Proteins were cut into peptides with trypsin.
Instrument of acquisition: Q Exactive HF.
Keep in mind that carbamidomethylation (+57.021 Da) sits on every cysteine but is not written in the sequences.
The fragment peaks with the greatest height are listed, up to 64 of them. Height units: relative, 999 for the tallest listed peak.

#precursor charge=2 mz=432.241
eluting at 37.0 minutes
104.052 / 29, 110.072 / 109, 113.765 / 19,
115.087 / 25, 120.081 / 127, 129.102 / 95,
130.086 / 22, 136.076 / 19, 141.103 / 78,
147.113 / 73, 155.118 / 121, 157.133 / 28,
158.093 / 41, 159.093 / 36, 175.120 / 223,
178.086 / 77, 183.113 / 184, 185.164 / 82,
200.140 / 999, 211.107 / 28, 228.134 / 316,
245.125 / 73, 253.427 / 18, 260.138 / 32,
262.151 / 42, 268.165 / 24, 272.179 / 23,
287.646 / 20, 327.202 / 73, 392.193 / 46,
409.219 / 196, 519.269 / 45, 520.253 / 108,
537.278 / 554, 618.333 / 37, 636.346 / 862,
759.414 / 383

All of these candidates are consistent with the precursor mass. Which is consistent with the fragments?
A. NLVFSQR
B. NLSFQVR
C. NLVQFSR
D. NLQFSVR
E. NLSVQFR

NLVQFSR, choice C. Ion matches (b and y): 5 for A, 3 for B, 7 for C, 3 for D and 3 for E.

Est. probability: 99%
Identified fragments: {"y1": 175.120, "y2": 262.151, "y3": 409.219, "y4": 537.278, "y5": 636.346, "b2": 228.134, "b3": 327.202, "y1-NH3": 158.093, "y2-NH3": 245.125, "y3-NH3": 392.193, "y4-H2O": 519.269, "y4-NH3": 520.253, "y4-H2O²⁺": 260.138, "y5-H2O": 618.333, "b2-NH3": 211.107, "a2": 200.140, "immonium F": 120.081}